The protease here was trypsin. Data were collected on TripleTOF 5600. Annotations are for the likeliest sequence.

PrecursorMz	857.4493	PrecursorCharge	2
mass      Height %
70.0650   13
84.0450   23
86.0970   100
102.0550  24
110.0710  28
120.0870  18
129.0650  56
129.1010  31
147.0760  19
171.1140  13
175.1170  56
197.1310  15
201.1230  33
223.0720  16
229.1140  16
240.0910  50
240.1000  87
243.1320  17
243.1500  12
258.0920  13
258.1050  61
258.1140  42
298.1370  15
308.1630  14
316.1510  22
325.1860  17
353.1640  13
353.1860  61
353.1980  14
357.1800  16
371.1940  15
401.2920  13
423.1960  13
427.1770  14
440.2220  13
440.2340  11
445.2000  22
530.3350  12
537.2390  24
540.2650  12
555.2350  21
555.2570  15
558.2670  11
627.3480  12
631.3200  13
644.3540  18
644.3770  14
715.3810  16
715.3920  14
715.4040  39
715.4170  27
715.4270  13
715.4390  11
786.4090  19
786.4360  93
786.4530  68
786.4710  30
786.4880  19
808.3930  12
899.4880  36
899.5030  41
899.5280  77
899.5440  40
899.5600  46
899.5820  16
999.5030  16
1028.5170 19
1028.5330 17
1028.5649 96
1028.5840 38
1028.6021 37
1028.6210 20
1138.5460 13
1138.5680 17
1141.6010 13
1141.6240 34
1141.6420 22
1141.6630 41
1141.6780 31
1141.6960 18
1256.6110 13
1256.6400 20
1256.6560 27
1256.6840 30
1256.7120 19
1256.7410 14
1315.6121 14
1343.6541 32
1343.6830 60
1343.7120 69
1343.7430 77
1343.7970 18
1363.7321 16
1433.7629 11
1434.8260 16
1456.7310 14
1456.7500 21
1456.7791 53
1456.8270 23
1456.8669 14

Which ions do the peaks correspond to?
y1+ +R = 175.1170, y3+ +IL = 401.2920, y4+ +E = 530.3350, y5+ +N = 644.3770, y6+ +A = 715.4040, y7+ +A = 786.4530, y8+ +I = 899.5280, y9+ +E = 1028.5649, y10+ +L = 1141.6630, y11+ +D = 1256.6840, y12+ +S = 1343.7120, y13+ +L = 1456.7791, b2+ +EQ = 258.1050, b3+ +L = 371.1940, b9+ = 999.5030, y5-NH3+ = 627.3480, b2-H2O+ = 240.1000, b3-H2O+ = 353.1860, b4-H2O+ = 440.2220, b5-H2O+ = 555.2350, a1+ = 102.0550, int(LSD-H2O) = 298.1370, int(LSD) = 316.1510, Imm-E-H2O = 84.0450, Imm-L/I = 86.0970

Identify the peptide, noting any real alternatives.
- EQLSDLEIAANEILR, 99%